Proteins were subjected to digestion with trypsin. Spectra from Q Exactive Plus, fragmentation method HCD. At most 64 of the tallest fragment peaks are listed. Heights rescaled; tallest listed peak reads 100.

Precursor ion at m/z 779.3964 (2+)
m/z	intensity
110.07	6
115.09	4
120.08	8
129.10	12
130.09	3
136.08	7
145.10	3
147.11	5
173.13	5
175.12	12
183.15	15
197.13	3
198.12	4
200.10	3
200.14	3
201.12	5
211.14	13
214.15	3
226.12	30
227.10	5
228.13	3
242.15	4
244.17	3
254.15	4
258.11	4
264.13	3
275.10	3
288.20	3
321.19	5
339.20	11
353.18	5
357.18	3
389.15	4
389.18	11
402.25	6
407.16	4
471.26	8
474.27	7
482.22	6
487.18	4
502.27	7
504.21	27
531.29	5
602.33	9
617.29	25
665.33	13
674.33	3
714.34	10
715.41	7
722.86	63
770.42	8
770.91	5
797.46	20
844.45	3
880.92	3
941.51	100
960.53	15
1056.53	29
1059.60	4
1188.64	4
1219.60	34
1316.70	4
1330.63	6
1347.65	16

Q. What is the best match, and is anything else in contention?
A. LPQYDPELAENLR
Probability correct: 0.99

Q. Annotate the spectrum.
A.
- 136.08: imm(Y)
- 175.12: y1
- 183.15: a2
- 198.12: PQ-CO internal
- 200.14: NL-CO internal
- 211.14: b2
- 226.12: PQ internal
- 227.10: PE internal
- 228.13: NL internal
- 288.20: y2
- 321.19: b3-H2O
- 339.20: b3
- 357.18: ENL internal
- 389.18: PQY internal
- 402.25: y3
- 407.16: QYD internal
- 471.26: y8^2
- 474.27: a4
- 502.27: b4
- 504.21: PQYD internal
- 531.29: y4
- 602.33: y5
- 617.29: b5
- 665.33: y11-H2O^2
- 674.33: y11^2
- 714.34: b6
- 715.41: y6
- 722.86: y12^2
- 844.45: y7
- 941.51: y8
- 1056.53: y9
- 1219.60: y10
- 1330.63: y11-NH3
- 1347.65: y11

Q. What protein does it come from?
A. Nucleolar MIF4G domain-containing protein 1 homolog (CG9004, Q9W020), residues 557 to 569.

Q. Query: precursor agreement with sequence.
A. The computed m/z is 779.3990; the error is therefore -3.4 ppm.

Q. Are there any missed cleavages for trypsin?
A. There are none.

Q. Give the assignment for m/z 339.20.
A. Identity of m/z 339.20: b3 - the first 3 residues (LPQ), charge 1+.